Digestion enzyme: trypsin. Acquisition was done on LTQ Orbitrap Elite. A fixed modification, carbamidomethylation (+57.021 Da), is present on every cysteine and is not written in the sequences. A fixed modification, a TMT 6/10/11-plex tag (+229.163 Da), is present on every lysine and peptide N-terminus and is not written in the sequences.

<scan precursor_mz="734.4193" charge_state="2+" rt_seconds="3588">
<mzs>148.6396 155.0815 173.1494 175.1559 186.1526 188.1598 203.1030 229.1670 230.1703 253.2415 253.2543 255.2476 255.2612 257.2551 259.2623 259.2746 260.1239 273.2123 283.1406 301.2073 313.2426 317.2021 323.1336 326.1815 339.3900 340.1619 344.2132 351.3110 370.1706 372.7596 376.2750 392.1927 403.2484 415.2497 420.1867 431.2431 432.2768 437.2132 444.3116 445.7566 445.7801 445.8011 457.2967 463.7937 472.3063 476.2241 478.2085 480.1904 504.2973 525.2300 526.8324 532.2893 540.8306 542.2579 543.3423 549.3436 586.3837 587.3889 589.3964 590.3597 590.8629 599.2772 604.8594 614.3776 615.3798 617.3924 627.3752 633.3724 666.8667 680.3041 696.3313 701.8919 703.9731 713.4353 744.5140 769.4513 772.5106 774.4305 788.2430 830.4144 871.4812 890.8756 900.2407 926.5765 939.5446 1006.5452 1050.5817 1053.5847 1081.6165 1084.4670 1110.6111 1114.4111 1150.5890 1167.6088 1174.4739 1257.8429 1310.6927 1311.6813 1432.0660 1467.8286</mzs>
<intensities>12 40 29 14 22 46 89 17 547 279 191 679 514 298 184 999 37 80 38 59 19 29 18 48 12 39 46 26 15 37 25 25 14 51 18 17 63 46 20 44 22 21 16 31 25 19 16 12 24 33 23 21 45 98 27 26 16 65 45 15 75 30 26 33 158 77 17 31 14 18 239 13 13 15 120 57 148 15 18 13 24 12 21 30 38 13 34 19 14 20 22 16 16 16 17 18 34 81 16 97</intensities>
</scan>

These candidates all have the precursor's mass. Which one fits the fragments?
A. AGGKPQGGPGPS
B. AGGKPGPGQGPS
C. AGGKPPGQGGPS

Final answer: B, AGGKPGPGQGPS.

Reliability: confident
Interpreted peaks: 203.10 y2, 230.17 tag ion, 260.12 y3, 273.21 a1, 301.21 b1, 370.17 y4-H2O, 415.25 b3, 463.79 b6++, 525.23 y6-NH3, 540.83 b8++, 542.26 y6, 599.28 y7, 604.86 b9++, 633.37 b10++, 696.33 y8, 744.51 a4, 772.51 b4, 926.58 b6, 1053.58 y9, 1110.61 y10, 1467.83 precursor